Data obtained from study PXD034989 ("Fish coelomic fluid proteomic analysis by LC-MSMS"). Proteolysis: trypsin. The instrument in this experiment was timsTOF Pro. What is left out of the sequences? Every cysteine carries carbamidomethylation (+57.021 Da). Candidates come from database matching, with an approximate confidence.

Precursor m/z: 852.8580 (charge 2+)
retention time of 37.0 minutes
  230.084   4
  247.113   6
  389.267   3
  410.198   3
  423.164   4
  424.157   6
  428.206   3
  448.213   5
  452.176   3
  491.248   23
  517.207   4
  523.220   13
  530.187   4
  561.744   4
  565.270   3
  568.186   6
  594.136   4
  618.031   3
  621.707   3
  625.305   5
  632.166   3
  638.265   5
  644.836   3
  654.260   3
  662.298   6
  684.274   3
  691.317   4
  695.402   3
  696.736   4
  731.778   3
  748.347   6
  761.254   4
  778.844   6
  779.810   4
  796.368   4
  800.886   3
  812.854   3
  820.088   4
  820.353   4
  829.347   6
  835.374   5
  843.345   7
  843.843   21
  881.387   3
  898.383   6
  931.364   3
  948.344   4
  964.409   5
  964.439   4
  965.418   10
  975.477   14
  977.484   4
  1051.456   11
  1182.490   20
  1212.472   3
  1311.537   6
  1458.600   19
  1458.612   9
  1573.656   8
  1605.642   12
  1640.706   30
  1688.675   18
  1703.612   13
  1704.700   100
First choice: VM[+15.9949]FEMSESGAETQDK (prob. 99%)
PTMs: oxidation on M2; Theoretical neutral mass: 1703.7019 Da; Cleavages seen: 10 of 14; Neutral mass: 1703.701 Da
Identified fragments: y4 = 491.248, y6 = 691.317, y7 = 748.347, y8 = 835.374, y9 = 964.409, y10 = 1051.456, y11 = 1182.490, y12 = 1311.537, y13 = 1458.600, y14 = 1605.642, b2 = 247.113, b4 = 523.220, b5 = 654.260, p-H2O++ = 843.843, p = 1704.700